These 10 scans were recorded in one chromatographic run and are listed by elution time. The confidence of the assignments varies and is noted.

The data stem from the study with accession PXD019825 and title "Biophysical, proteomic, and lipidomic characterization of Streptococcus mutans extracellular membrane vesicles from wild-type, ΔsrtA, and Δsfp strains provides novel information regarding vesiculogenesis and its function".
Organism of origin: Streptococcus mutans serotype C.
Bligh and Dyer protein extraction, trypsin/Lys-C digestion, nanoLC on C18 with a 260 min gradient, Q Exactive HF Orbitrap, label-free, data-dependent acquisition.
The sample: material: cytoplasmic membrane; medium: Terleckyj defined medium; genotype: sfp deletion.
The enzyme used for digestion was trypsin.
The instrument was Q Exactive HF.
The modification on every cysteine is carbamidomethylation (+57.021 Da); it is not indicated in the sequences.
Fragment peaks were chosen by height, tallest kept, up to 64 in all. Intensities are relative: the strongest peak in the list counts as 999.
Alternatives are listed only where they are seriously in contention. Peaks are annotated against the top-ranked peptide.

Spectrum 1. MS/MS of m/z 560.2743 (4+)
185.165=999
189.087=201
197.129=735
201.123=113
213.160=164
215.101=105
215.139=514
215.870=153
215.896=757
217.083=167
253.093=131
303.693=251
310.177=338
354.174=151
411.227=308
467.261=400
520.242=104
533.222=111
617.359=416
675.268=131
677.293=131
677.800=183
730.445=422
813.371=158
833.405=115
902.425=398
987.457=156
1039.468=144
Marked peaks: 185.165 a_2, 213.160 b_2, 310.177 y_2, 411.227 y_3, 520.242 y_8(2+), 902.425 y_7, 1039.468 y_8
Proposed sequence: VLSESSHFVNVHDNYVTYK (0.90)
Modifications: none
From protein: N-acetyl-gamma-glutamyl-phosphate reductase (argC, P59311)
Residues the ladder does not order: V1-L2, S3-V11, D13-V16, Y18-K19

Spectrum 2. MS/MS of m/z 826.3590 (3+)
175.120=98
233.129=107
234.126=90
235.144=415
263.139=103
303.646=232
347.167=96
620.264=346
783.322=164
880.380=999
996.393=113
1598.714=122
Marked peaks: 175.120 y_1, 235.144 a_2, 263.139 b_2, 347.167 y_3, 620.264 y_6, 783.322 y_7, 880.380 y_8
Proposed sequence: YVLSNHYQDTNFDPYGSEGDR (0.90)
Modifications: none
From protein: Dipeptidase (IGS65_001815, A0AAX1K648)
Residues the ladder does not order: Y1-V2, L3-D13, G16-E18, G19-D20

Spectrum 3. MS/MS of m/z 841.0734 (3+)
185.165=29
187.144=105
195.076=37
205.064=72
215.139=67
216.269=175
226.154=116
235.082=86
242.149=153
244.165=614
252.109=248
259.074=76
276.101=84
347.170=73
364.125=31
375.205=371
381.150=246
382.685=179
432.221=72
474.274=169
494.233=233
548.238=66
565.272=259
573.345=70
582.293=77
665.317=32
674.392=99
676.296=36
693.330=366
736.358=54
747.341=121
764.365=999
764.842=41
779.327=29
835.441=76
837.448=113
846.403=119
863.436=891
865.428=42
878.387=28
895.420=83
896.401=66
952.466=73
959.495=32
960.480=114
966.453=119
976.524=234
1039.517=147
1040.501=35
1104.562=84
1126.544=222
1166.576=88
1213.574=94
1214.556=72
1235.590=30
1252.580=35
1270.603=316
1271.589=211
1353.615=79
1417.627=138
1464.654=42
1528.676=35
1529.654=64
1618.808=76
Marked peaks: 205.064 int M[+15.9949]G, 226.154 y_2-18, 235.082 b_2-17, 242.149 int IQ, 244.165 y_2, 252.109 b_2, 276.101 int QM[+15.9949], 347.170 b_6(2+), 364.125 b_3-17, 375.205 y_3, 381.150 b_3, 382.685 b_7(2+), 432.221 b_8(2+), 474.274 y_4, 494.233 b_4, 548.238 b_5-17, 565.272 b_5, 573.345 y_5, 674.392 y_6, 676.296 b_6-17, 693.330 b_6, 747.341 b_7-17, 764.365 b_7, 764.842 y_14-17(2+), 835.441 a_8, 837.448 y_7, 846.403 b_8-17, 863.436 b_8, 952.466 y_8, 959.495 b_9-17, 976.524 b_9, 1039.517 y_9, 1104.562 b_10, 1126.544 y_10, 1213.574 y_11, 1252.580 y_12-18, 1270.603 y_12, 1417.627 y_13, 1528.676 y_14-17
Proposed sequence: NHELAQAVIQM[+15.9949]GSSSDYTVVMPK (0.99)
Modifications: oxidation on M11
From protein: Maltose/maltodextrin ABC transporter, sugar-binding protein MalX (malX, Q8DT28)
Residues the ladder does not order: N1-H2, P22-K23

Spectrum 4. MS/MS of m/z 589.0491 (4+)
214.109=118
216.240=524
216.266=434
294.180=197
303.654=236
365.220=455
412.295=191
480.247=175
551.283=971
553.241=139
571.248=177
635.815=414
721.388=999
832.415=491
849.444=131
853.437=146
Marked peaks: 294.180 y_2, 365.220 y_3, 412.295 b_4, 480.247 y_4, 551.283 y_5, 635.815 b_11(2+), 721.388 y_7, 832.415 y_8-17, 849.444 y_8, 853.437 b_7
Proposed sequence: KVALYYDKSSDYAQGIADAFK (0.90)
Modifications: none
From protein: ABC transporter substrate-binding protein (IGS65_000420, A0AAX1K2I9)
Residues the ladder does not order: K1-L4, Y5-D7, K8-D11, Y12-A13, G15-I16, F20-K21

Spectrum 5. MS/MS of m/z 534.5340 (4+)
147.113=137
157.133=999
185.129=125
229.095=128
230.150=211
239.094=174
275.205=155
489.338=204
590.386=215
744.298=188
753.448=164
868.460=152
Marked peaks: 147.113 y_1, 157.133 a_2, 185.129 b_2, 229.095 int NN, 230.150 int TK, 275.205 y_2, 489.338 y_4, 590.386 y_5, 753.448 y_6
Proposed sequence: ALNNLLHEFTNDYTLTKK (0.90)
Modifications: none
From protein: CBS domain-containing protein (IGS65_000205, A0AAX1K2S9)
Residues the ladder does not order: A1-L2, N3-D12, L15-T16

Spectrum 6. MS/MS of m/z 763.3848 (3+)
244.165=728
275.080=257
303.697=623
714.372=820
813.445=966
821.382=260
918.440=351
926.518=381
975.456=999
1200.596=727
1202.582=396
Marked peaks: 275.080 int CGG, 714.372 b_6, 813.445 b_7, 821.382 y_7, 918.440 y_8, 926.518 b_8, 975.456 y_9, 1200.596 b_11, 1202.582 y_12
Proposed sequence: ERSDLIVLCGGLGPTEDDLTK (0.90)
Modifications: only the fixed ones
From protein: Putative competence-damage inducible protein (cinA, Q8DRX2)
Residues the ladder does not order: E1-I6, T15-K21

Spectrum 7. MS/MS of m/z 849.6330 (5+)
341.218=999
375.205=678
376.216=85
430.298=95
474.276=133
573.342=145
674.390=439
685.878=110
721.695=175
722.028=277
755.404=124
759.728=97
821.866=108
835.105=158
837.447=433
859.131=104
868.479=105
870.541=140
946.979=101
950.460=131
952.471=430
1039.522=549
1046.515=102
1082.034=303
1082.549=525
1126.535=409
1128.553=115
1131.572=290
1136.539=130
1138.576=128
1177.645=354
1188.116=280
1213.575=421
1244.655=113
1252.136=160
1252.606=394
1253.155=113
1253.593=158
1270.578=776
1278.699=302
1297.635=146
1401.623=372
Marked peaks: 341.218 b_3, 375.205 y_3, 474.276 y_4, 573.342 y_5, 674.390 y_6, 835.105 b_23(3+), 837.447 y_7, 868.479 b_8, 952.471 y_8, 1039.522 y_9, 1126.535 y_10, 1213.575 y_11, 1252.136 b_23(2+), 1252.606 y_12-18, 1253.593 y_12-17, 1270.578 y_12, 1278.699 b_12-18, 1401.623 y_13
Proposed sequence: NIIPSNKTVQNSDTVKNHELAQAVIQMGSSSDYTVVMPK (0.90)
Modifications: none
From protein: Maltose/maltodextrin ABC transporter, sugar-binding protein MalX (malX, Q8DT28)
Residues the ladder does not order: N1-I3, P4-T8, V9-A23, V24-Q26, M37-K39

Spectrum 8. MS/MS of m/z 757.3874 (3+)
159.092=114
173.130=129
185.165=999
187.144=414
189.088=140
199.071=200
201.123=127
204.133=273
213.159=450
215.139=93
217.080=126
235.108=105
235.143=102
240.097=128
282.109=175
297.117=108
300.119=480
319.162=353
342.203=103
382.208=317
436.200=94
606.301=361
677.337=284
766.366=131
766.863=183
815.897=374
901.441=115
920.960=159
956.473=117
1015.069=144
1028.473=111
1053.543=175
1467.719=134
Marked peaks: 173.130 int VT-28, 185.165 a_2, 189.088 int TD-28, 199.071 int TD-18, 201.123 int VT, 213.159 b_2, 217.080 int TD, 342.203 b_3, 436.200 y_3, 606.301 y_5, 677.337 y_6, 766.366 y_13(2+), 766.863 y_13(2+)+i, 815.897 y_14(2+), 956.473 y_17-17(2+), 1053.543 y_9, 1467.719 y_13-64
Proposed sequence: LVEQGIVTDFDTFKAGIM[+15.9949]NR (0.90)
Modifications: oxidation on M18
Residues the ladder does not order: L1-V2, Q4-I6, T8-D11, T12-K14, G16-I17, M18-R20

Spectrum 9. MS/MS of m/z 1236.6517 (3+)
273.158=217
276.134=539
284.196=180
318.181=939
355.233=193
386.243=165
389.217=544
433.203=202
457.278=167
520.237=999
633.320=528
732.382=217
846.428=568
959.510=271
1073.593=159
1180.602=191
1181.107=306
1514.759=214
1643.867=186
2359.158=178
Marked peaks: 276.134 int AFG, 284.196 int GLI, 318.181 b_3, 355.233 int QLL, 389.217 int IAFG, 433.203 y_4, 457.278 int QTVK, 520.237 y_5, 633.320 y_6, 732.382 y_7, 846.428 y_8, 959.510 y_9, 1514.759 y_14
Proposed sequence: FGLIAFGSSLDQIGPFSQTVKENAQLLNVISGNDK (0.60) or none of these (0.40)

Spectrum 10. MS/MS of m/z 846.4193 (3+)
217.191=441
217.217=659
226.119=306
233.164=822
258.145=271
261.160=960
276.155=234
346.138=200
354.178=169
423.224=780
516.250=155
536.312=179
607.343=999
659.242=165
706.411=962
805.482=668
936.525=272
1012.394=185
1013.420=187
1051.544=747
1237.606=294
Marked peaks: 226.119 int PQ, 233.164 a_2, 258.145 y_2-18, 261.160 b_2, 276.155 y_2, 354.178 int PQQ, 423.224 y_3, 536.312 y_4, 607.343 y_5, 706.411 y_6, 805.482 y_7, 936.525 y_8, 1051.544 y_9
Proposed sequence: FLLDTPQQDGGQWDMVVALFEK (0.90)
Modifications: none
From protein: Aminopeptidase (pepC, A0AAX1K125)
Residues the ladder does not order: F1-L2, L3-W13, E21-K22